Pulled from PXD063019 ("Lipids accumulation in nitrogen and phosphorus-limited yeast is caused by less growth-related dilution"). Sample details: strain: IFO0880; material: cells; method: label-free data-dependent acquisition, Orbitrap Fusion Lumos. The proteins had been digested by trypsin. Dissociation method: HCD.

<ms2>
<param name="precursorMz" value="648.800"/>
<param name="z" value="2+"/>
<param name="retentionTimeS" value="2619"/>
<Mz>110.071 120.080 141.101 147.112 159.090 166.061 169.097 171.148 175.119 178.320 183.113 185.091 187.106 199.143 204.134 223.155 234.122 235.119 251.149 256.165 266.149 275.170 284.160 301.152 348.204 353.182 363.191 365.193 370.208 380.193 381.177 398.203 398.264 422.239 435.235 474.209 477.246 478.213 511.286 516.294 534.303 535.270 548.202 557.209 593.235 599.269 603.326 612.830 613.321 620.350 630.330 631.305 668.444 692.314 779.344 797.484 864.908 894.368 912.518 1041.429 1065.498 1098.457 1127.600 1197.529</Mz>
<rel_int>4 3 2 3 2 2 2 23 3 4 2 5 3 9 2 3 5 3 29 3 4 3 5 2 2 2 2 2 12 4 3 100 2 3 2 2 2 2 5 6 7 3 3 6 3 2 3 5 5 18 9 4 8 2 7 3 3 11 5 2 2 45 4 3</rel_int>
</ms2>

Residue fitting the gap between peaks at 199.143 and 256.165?
Taking the difference yields 57.022, in agreement with glycine (G), residue mass 57.021.

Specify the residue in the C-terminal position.
Lysine, i.e. K.

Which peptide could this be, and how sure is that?
VVGFDSVDDESK [confident]

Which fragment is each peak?
imm(F)	120.08
y1	147.11
a2	171.15
b2	199.14
b3	256.17
y3	363.19
y4	478.21
y5	593.24
y11^2+	599.27
y6	692.31
y7	779.34
y8	894.37
y9	1041.43
y10	1098.46
y11	1197.53

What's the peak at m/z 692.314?
The peak at m/z 692.314 comes from y6, that is, the last 6 residues (VDDESK), charge 1+.

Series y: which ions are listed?
y1, y3, y4, y5, y6, y7, y8, y9, y10 and y11.

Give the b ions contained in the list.
b2 and b3.

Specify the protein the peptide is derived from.
AMP deaminase (YALI1_E14316g, A0A1D8NI26, Yarrowia lipolytica), residues 660 to 671 (other genes whose proteins hold it: 4).